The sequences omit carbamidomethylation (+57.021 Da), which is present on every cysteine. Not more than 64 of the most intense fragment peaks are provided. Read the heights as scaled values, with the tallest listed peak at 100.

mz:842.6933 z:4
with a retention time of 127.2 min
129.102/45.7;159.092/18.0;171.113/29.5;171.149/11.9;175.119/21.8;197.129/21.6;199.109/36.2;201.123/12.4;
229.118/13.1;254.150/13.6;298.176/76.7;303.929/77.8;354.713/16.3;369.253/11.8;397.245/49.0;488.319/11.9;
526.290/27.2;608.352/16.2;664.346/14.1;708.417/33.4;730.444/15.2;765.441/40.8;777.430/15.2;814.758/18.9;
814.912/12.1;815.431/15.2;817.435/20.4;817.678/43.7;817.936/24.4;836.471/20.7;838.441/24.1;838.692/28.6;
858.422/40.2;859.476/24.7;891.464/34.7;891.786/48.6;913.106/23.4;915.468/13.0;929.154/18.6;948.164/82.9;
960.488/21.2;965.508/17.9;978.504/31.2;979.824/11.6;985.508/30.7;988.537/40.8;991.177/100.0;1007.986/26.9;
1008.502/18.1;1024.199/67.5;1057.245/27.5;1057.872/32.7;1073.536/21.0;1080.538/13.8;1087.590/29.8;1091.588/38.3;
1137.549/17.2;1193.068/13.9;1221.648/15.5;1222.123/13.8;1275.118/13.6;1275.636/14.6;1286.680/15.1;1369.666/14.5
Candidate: TPVVEGLTEGEEEELRAELAKVEEEIVTLR (90%)
Modified residues: none; Chemical formula: C145H243N37O54; Theoretical neutral mass: 3366.7406 Da; Precursor error: +1.0 ppm; Organism: Mus musculus; Observed mass: 3366.744 Da; Order not fixed by the main ion series: T8-E9, G10-A20, E25-I26, V27-L29
Explained peaks:
171.113 → a2
175.119 → y1
197.129 → internal PV
199.109 → b2
201.123 → internal VT
229.118 → internal VE
298.176 → b3
369.253 → a4
397.245 → b4
488.319 → y4
526.290 → b5
608.352 → y10++
730.444 → y6
814.758 → y21+++
817.435 → y29++++
838.441 → p-NH3++++
838.692 → p-NH3++++ 13C
859.476 → y7
891.464 → y23+++
929.154 → y24+++
948.164 → y25+++
965.508 → b10-H2O
988.537 → y8
991.177 → y26+++
1024.199 → y27+++
1087.590 → y9
1221.648 → y21++
Apparently also in the isolation window: KYSVWIGGSILASLSTFQQMWISKQEYDEAGPSIVHR, 5+, precursor 843.23. Ions: b5 664.346, y6 708.417, y7 765.441, b6 777.430, y8 836.471, b9 978.504, y10 1080.538, b10 1091.588

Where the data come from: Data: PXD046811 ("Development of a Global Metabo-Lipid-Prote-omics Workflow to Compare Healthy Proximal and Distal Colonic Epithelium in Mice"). Sample origin: Mus musculus. Recorded for this sample: genotype: wild type; health: healthy. Digestion protease: trypsin. MS2 spectra: HCD, acquired on Q Exactive HF-X.